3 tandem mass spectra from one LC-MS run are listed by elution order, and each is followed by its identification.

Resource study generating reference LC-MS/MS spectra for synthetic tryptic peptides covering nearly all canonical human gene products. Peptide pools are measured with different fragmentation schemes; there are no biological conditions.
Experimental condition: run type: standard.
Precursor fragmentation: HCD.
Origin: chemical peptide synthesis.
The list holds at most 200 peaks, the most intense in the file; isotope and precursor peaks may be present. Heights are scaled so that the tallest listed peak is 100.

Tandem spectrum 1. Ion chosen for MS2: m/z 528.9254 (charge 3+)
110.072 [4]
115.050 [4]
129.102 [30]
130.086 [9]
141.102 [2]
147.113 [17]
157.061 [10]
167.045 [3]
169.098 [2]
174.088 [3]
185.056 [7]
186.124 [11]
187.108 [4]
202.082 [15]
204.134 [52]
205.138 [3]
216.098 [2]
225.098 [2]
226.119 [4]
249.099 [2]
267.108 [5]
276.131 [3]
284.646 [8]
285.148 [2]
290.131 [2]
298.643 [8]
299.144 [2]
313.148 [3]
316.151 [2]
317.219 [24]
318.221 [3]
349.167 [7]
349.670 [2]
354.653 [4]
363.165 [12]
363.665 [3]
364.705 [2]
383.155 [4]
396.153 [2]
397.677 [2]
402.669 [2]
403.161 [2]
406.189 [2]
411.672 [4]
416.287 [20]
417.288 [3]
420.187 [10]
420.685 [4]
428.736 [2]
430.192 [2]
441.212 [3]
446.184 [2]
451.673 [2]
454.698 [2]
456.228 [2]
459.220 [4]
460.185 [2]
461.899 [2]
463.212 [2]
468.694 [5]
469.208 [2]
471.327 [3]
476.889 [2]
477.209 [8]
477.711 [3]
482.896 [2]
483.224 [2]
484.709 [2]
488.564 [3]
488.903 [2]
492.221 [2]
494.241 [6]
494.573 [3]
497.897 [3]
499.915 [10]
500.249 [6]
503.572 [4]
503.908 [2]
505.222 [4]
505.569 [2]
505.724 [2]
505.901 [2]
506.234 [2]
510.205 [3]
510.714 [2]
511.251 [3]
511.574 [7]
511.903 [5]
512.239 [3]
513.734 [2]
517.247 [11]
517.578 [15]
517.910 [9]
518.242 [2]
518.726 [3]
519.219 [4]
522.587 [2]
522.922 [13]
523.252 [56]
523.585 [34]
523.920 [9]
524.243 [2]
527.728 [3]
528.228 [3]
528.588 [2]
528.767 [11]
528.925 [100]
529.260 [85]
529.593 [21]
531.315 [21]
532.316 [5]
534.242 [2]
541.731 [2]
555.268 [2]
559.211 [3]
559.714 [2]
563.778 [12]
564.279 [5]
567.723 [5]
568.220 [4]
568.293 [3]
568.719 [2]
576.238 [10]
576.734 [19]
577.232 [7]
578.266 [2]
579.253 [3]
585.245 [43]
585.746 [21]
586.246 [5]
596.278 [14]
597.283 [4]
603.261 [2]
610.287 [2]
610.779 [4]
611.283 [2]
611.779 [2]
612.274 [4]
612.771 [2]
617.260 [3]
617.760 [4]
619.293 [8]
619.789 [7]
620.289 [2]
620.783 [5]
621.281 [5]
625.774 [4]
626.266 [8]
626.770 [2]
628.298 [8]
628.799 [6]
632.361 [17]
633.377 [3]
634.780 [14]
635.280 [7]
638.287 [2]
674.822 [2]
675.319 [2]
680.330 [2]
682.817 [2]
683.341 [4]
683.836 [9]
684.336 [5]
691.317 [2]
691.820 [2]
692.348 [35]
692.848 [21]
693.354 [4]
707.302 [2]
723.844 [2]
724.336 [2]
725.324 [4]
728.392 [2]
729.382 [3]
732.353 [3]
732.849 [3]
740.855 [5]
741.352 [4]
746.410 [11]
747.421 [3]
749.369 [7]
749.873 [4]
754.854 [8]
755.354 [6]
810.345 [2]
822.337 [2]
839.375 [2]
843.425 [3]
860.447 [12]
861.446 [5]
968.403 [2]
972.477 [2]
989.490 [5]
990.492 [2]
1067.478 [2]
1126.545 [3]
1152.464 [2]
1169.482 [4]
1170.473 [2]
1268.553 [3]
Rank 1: SNKEHENNTDVLGK (near certain, 99%)
Annotated peaks:
110.072 immonium H
129.102 y1-18
130.086 y1-17
147.113 y1
174.088 a2
185.056 b2-17
186.124 y2-18
187.108 y2-17
202.082 b2
204.134 y2
205.138 y2 M+1
216.098 internal NT
249.099 internal EH-18
267.108 internal EH
290.131 b5-17(2+)
298.643 b5(2+)
299.144 b5(2+) M+1
313.148 b3-17
316.151 internal TDV
317.219 y3
318.221 y3 M+1
354.653 b6-17(2+)
363.165 b6(2+)
363.665 b6(2+) M+1
396.153 internal EHE
411.672 b7-17(2+)
416.287 y4
417.288 y4 M+1
420.187 b7(2+)
420.685 b7(2+) M+1
430.192 internal NTDV
441.212 b4-18
459.220 b4
461.899 y12(3+)
468.694 b8-17(2+)
477.209 b8(2+)
477.711 b8(2+) M+1
499.915 y13(3+)
500.249 y13(3+) M+1
518.726 b9-18(2+)
519.219 b9-17(2+)
522.922 precursor-18(3+)
523.252 precursor-17(3+)
523.585 precursor-17(3+) M+1
523.920 precursor-17(3+) M+2
524.243 internal KEHE
528.925 precursor(3+)
529.260 precursor(3+) M+1
529.593 precursor(3+) M+2
531.315 y5
532.316 y5 M+1
555.268 y10-17(2+)
563.778 y10(2+)
564.279 y10(2+) M+1
576.238 b10-18(2+)
576.734 b10-17(2+)
577.232 b10-17(2+) M+1
578.266 b5-18
579.253 b5-17
585.245 b10(2+)
585.746 b10(2+) M+1
586.246 b10(2+) M+2
596.278 b5
597.283 b5 M+1
619.293 y11-18(2+)
619.789 y11-18(2+) M+1
620.289 y11-18(2+) M+2
625.774 b11-18(2+)
626.266 b11-17(2+)
626.770 b11-17(2+) M+1
628.298 y11(2+)
628.799 y11(2+) M+1
632.361 y6
634.780 b11(2+)
635.280 b11(2+) M+1
683.341 y12-18(2+)
683.836 y12-17(2+)
684.336 y12-17(2+) M+1
691.317 b12(2+)
691.820 b12(2+) M+1
692.348 y12(2+)
692.848 y12(2+) M+1
693.354 y12(2+) M+2
725.324 b6
728.392 y7-18
729.382 y7-17
740.855 y13-17(2+)
741.352 y13-17(2+) M+1
746.410 y7
747.421 y7 M+1
749.369 y13(2+)
749.873 y13(2+) M+1
822.337 b7-17
843.425 y8-17
860.447 y8
861.446 y8 M+1
989.490 y9
990.492 y9 M+1
1126.545 y10
1152.464 b10-17
1169.482 b10
1268.553 b11

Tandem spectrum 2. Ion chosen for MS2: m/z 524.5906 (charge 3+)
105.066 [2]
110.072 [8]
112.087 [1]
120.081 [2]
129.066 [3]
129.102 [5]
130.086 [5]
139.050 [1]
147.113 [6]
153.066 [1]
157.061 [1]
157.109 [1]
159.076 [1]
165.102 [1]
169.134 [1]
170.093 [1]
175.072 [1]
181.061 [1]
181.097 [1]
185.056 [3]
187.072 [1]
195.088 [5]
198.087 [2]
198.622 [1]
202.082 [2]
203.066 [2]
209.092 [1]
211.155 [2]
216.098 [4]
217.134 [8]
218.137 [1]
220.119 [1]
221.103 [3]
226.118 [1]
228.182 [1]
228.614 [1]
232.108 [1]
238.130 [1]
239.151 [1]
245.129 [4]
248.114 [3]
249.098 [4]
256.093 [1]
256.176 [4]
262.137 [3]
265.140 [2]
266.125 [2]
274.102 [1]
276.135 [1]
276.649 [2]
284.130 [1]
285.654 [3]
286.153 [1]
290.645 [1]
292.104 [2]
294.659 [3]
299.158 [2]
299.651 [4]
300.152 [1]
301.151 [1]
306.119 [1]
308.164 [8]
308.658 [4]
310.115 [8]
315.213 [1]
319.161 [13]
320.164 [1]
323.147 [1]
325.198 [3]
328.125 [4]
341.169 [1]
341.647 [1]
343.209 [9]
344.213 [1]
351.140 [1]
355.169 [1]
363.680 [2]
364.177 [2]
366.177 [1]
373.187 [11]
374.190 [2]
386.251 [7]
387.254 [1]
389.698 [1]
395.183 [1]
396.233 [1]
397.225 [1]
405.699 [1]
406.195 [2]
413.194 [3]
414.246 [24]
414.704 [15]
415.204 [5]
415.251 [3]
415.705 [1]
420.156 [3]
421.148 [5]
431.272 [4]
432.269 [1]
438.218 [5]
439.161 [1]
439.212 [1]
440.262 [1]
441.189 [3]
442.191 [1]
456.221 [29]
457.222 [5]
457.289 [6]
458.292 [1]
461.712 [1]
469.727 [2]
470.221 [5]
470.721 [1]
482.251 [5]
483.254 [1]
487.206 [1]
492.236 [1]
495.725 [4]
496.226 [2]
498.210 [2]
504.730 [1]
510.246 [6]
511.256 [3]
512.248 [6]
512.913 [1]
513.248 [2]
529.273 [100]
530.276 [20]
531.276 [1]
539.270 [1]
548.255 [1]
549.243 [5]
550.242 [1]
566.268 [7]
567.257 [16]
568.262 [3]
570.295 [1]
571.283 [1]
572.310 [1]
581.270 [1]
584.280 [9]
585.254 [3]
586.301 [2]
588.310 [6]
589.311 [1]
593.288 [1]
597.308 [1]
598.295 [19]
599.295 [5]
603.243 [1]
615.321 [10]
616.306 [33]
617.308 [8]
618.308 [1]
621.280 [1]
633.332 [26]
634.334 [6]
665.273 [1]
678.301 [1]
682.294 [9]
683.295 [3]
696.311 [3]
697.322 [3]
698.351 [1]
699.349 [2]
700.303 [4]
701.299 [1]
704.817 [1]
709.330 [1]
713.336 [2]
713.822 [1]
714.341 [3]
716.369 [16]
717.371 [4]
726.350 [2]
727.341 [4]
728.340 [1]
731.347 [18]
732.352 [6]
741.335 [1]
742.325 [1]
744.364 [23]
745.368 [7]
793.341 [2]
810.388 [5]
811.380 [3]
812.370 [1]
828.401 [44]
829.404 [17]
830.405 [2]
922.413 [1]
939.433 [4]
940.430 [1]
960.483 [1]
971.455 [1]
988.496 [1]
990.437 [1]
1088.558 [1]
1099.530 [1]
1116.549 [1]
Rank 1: RVSADSQPFQHGDK (near certain, 99%)
Annotated peaks:
110.072 immonium H
112.087 immonium R-17
120.081 b2-17(2+)
129.102 y1-18
130.086 y1-17
147.113 y1
159.076 internal SA
175.072 internal DS-28
185.056 internal DS-18
187.072 internal AD
195.088 internal HG
198.087 internal SQ-18
198.622 b4-18(2+)
203.066 internal DS
216.098 internal SQ
217.134 internal PF-28
218.137 internal PF-28 M+1
226.118 internal QP
228.182 a2
228.614 y4(2+)
238.130 internal QH-28
239.151 b2-17
245.129 internal PF
256.093 internal SAD-18
256.176 b2
262.137 y2
265.140 b5(2+)
266.125 internal QH
274.102 internal SAD
276.135 internal FQ
284.130 y5-17(2+)
299.651 b6-18(2+)
300.152 b6-18(2+) M+1
301.151 y3-18
308.658 b6(2+)
310.115 internal HGD
315.213 a3
319.161 y3
320.164 y3 M+1
323.147 internal QHG
325.198 b3-18
343.209 b3
344.213 b3 M+1
363.680 b7-18(2+)
366.177 y6(2+)
373.187 internal QPF
374.190 internal QPF M+1
386.251 a4
387.254 a4 M+1
396.233 b4-18
405.699 y7-18(2+)
406.195 y7-17(2+)
413.194 internal FQH
414.246 b4
414.704 y7(2+)
415.204 y7(2+) M+1
415.251 b4 M+1
415.705 y7(2+) M+2
456.221 y4
457.222 y4 M+1
469.727 y8-18(2+)
470.221 y8-17(2+)
470.721 y8-17(2+) M+1
510.246 internal PFQH
512.248 b5-17
513.248 b5-17 M+1
529.273 b5
530.276 b5 M+1
531.276 b5 M+2
566.268 y5-18
567.257 y5-17
568.262 y5-17 M+1
584.280 y5
588.310 a6
589.311 a6 M+1
598.295 b6-18
599.295 b6-18 M+1
616.306 b6
617.308 b6 M+1
618.308 b6 M+2
682.294 internal PFQHGD
683.295 internal PFQHGD M+1
704.817 b13-17(2+)
713.336 b13(2+)
716.369 a7
717.371 a7 M+1
726.350 b7-18
727.341 b7-17
728.340 b7-17 M+1
731.347 y6
732.352 y6 M+1
744.364 b7
745.368 b7 M+1
810.388 y7-18
811.380 y7-17
828.401 y7
829.404 y7 M+1
830.405 y7 M+2
939.433 y8-17
940.430 y8-17 M+1
971.455 b9-17
1116.549 b10

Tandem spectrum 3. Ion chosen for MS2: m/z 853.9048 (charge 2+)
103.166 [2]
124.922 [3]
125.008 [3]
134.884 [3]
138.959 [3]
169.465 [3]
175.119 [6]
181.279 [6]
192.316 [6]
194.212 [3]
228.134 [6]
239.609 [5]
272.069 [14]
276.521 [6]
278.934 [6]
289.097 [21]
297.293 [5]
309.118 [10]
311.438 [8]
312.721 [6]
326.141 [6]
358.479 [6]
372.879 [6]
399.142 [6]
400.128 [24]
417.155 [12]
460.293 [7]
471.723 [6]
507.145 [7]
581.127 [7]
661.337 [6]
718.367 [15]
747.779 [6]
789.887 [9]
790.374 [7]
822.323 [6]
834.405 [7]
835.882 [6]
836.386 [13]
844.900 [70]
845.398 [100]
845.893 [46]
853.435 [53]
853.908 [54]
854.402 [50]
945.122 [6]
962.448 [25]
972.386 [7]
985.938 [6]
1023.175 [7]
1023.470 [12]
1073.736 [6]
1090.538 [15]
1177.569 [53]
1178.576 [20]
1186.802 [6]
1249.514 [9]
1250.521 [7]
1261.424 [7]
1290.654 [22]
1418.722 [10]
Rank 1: QC[Carbamidomethyl]QISKEDEETLAR (near certain, 99%)
Annotated peaks:
175.119 y1
272.069 b2-17
289.097 b2
399.142 b3-18
400.128 b3-17
417.155 b3
460.293 y4
718.367 y6
844.900 precursor-18(2+)
845.398 precursor-17(2+)
845.893 precursor-17(2+) M+1
853.908 precursor(2+)
854.402 precursor(2+) M+1
962.448 y8
1090.538 y9
1177.569 y10
1178.576 y10 M+1
1290.654 y11
1418.722 y12